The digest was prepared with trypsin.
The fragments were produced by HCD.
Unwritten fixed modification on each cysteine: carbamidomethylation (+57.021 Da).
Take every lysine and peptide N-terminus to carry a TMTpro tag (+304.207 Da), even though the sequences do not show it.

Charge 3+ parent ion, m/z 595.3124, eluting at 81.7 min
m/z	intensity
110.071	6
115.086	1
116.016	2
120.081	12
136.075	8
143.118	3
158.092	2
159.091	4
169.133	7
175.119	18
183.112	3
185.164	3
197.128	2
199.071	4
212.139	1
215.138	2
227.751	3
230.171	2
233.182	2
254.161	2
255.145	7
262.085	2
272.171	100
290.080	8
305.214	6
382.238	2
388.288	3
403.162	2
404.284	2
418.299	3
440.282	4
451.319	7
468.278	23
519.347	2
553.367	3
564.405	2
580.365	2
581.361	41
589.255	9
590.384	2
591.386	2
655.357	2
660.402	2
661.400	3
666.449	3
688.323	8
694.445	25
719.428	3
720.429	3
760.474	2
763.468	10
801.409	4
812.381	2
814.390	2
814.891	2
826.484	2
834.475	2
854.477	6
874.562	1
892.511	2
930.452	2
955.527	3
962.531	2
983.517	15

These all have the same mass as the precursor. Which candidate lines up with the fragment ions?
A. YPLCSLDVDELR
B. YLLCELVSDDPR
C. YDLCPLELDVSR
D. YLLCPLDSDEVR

Option B, YLLCELVSDDPR.

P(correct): 99%
Peak assignments: 175.119: y1, 272.171: y2, 589.255: y5, 688.323: y6, 801.409: y7, 930.452: y8, 468.278: b1, 581.361: b2, 694.445: b3, 854.477: b4, 983.517: b5, 158.092: y1-NH3, 254.161: y2-H2O, 255.145: y2-NH3, 440.282: a1, 553.367: a2, 666.449: a3, 826.484: a4, 955.527: a5, 262.085: int(CE-CO), 290.080: int(CE), 403.162: int(LCE), 136.075: Y immonium, 305.214: whole tag